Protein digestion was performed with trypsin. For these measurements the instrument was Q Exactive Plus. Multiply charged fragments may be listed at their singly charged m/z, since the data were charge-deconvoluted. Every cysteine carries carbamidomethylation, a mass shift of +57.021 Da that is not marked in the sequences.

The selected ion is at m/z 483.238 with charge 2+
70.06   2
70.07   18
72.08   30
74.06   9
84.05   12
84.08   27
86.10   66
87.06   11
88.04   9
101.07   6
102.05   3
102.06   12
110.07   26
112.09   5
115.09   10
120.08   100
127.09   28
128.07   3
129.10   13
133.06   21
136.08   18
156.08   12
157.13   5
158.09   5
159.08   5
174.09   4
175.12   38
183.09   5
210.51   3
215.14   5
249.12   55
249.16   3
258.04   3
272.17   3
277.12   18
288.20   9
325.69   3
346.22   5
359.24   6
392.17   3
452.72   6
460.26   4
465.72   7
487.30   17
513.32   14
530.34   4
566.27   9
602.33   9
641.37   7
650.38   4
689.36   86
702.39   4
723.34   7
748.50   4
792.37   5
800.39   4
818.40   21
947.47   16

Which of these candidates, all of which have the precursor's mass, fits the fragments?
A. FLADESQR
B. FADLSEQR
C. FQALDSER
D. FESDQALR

The answer is D. The counts of b and y ions that match are 2 for A, 2 for B, 3 for C and 8 for D.

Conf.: confident
Fragment ions:
imm. E-H2O	84.05
imm. L/I	86.10
imm. D	88.04
imm. Q	101.07
imm. E	102.06
imm. R-NH3	112.09
imm. F	120.08
y1-NH3	158.09
y1	175.12
a2	249.12
b2	277.12
y2	288.20
y3	359.24
y4	487.30
y5	602.33
y6	689.36
y7-H2O	800.39
y7	818.40